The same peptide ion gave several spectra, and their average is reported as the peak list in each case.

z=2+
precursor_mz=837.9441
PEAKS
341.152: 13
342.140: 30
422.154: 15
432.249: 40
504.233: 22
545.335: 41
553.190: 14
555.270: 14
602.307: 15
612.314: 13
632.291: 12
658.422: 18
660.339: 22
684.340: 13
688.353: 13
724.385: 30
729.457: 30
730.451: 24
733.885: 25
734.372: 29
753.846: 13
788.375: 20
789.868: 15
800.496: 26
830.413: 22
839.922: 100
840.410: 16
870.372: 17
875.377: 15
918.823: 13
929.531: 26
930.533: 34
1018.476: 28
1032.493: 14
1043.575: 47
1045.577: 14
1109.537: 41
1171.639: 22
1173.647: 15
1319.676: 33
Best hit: VEQFQNEAAILSGLR (confidence 99%)
Chemical formula: C73H119N21O24; Bonds covered: 8 of 14
Identified fragments: 1043.575 is y10; 545.335 is y5; 432.249 is y4; 729.457 is y7; 929.531 is y9; 800.496 is y8; 730.451 is y7 M+1; 504.233 is b4; 1171.639 is y11; 658.422 is y6; 875.377 is b7; 632.291 is b5

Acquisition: Sample species: Zea mays. The spectra were recorded with CID fragmentation.